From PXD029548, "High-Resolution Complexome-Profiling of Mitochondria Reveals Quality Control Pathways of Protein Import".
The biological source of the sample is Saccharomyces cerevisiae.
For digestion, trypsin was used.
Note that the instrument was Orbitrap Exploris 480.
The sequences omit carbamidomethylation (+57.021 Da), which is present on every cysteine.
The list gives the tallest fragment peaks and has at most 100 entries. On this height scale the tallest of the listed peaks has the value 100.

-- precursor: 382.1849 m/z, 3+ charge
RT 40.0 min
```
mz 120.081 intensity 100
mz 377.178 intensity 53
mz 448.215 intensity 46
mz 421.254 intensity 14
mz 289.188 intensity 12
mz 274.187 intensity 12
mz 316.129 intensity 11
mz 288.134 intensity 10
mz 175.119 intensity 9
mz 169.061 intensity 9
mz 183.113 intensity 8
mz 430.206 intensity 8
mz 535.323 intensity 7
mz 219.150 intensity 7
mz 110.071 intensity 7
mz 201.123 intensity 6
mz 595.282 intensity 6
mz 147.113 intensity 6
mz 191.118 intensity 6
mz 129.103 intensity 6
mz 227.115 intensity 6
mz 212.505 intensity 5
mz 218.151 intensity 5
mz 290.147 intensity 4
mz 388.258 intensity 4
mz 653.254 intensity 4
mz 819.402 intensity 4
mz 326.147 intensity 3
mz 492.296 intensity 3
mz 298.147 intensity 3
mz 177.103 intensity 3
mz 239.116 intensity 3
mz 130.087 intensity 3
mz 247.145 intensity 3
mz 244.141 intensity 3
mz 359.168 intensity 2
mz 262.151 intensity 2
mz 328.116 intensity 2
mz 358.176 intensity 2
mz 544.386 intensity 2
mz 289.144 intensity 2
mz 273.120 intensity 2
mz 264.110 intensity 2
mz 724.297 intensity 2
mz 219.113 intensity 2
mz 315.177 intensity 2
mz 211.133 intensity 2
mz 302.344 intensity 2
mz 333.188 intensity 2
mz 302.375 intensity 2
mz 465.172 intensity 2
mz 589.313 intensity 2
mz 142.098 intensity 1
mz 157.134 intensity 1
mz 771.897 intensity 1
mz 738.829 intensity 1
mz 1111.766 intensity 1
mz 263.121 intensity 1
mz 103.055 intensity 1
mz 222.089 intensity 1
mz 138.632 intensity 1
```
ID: STHPDDAFVR - 99%
Chemical formula: C49H73N15O17
Theoretical neutral mass: 1143.5309 Da
Error: +1.7 ppm
Cleavages seen: 5 of 9
Protein: Mitochondrial intermediate peptidase (OCT1, P35999)
Residues whose order the peaks leave open: S1-H3, P4-D6
Matched peaks:
175.119,y1
274.187,y2
421.254,y3
211.133,y3++
492.296,y4
819.402,y7
326.147,b3
653.254,b6
724.297,b7
589.313,y5-H2O
298.147,a3
328.116,int(PDD)
465.172,int(HPDD)
110.071,imm H
120.081,imm F